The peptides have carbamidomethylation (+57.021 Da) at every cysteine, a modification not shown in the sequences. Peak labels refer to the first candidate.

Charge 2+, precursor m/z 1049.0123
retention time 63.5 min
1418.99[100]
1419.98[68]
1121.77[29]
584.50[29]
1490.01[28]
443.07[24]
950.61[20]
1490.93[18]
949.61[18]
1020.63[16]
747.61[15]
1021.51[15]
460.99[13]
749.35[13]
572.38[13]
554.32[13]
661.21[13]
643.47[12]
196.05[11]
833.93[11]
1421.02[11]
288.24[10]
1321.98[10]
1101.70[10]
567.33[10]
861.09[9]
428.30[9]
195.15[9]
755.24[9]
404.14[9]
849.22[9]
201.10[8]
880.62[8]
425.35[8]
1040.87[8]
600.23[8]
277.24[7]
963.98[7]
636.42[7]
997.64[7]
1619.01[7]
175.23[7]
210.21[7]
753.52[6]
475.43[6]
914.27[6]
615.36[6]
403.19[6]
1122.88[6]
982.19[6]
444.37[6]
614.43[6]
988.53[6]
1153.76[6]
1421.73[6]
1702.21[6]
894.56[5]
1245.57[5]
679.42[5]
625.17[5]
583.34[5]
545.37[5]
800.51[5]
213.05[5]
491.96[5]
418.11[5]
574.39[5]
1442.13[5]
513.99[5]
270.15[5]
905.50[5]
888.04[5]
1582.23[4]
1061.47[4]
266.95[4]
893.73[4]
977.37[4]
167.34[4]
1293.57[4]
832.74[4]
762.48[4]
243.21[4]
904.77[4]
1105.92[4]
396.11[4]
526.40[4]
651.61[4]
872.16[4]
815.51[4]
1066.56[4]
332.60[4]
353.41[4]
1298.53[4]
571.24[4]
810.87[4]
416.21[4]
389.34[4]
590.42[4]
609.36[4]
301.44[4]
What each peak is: y1 = 175.23 | b2 = 277.24 | y5 = 584.50 | b5-H2O = 590.42 | b6 = 679.42 | y6 = 747.61 | y8 = 949.61 | y9 = 1020.63 | y10 = 1121.77 | y10 13C = 1122.88 | y12 = 1321.98 | y13 = 1418.99 | y13 13C = 1419.98 | y14 = 1490.01 | y14 13C = 1490.93 | y15 = 1619.01
Peptide: EM(ox)TTEAPTVTATTYPALQR (prob. 0.98)
Formula: C89H145N23O33S | Calculated monoisotopic mass: 2096.0096 Da | Bond coverage: 11 of 18 | Organism: Deinococcus radiodurans | Neutral mass: 2096.010 Da | Stretches of unproven order: E1-M2, T8-V9, P15-Q18

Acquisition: Enzyme used for proteolysis: trypsin. Note that fragmentation was by HCD. Expect fragment mass errors of up to 0.5 m/z.